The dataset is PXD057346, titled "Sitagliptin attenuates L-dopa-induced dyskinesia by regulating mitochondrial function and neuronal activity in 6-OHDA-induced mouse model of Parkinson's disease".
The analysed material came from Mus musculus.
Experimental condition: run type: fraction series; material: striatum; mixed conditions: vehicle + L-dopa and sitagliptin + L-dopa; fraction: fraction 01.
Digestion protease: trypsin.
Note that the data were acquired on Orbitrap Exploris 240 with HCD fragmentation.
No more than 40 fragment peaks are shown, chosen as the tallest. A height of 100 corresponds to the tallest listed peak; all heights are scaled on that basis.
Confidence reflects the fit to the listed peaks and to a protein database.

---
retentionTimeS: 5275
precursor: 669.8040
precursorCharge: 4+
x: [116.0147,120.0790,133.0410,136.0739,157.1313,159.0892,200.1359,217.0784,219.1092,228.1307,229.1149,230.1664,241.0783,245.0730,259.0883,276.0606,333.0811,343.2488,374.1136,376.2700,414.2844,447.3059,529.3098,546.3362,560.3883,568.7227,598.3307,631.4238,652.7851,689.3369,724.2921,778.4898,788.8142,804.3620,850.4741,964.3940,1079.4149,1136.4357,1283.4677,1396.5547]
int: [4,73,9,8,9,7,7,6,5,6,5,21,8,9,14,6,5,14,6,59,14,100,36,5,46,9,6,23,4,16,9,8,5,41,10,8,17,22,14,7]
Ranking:
  (tmt)-LADC(cam)DC(cam)DGM(ox)LDEEEFALAK(tmt) 0.99
Formula: C106[13C]8H180N24[15N]2O41S3
Calculated monoisotopic mass: 2675.2171 Da
Bond coverage: 15 of 18
Source protein: EH domain-containing protein 4 (Ehd4, Q9EQP2)
Precursor neutral mass: 2675.187 Da
Fragment matches:
* 376.2700 = y1 +K(tmt)
* 447.3059 = y2 +A
* 560.3883 = y3 +L
* 631.4238 = y4 +A
* 778.4898 = y5 +F
* 343.2488 = b1 +(tmt)-L
* 414.2844 = b2 +A
* 529.3098 = b3 +D
* 689.3369 = b4 +C(cam)
* 804.3620 = b5 +D
* 964.3940 = b6 +C(cam)
* 1079.4149 = b7 +D
* 1136.4357 = b8 +G
* 1283.4677 = b9 +M(ox)
* 1396.5547 = b10 +L
* 217.0784 = DE-CO internal
* 219.1092 = FA internal
* 229.1149 = LD internal
* 241.0783 = EE-H2O internal
* 245.0730 = DE internal
* 259.0883 = EE internal
* 276.0606 = DC(cam) internal
* 333.0811 = C(cam)DG internal
* 374.1136 = DEE internal
* 120.0790 = immonium F
* 133.0410 = immonium C(cam)
* 230.1664 = intact tag